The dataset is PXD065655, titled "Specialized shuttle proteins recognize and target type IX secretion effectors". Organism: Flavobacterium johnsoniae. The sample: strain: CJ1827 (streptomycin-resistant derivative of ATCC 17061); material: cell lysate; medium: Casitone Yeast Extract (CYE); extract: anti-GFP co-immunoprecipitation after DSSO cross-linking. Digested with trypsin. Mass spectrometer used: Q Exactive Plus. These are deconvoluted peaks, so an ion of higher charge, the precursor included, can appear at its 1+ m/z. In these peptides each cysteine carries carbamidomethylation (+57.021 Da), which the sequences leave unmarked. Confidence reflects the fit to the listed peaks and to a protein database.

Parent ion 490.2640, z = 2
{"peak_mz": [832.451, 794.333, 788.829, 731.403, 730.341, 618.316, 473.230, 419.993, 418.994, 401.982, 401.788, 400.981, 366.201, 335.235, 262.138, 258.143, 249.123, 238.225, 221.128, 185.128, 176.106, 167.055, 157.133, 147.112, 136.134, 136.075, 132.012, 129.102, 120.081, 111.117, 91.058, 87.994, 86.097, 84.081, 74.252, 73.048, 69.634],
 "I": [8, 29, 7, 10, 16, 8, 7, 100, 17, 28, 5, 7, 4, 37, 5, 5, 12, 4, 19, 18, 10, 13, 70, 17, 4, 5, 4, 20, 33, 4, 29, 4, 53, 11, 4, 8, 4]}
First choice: FTLNNDKK
Chance of being right: 0.95
Lower-ranked matches: none
Elemental formula: C43H70N12O14
Cleavages seen: 4 of 7
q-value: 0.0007
Assigned peaks: 84.081 is imm. K-NH3, 86.097 is imm. L/I, 120.081 is imm. F, 129.102 is y1-H2O+, 147.112 is y1+, 221.128 is a2+, 249.123 is b2+, 366.201 is y6++, 618.316 is y5+, 731.403 is y6+, 832.451 is y7+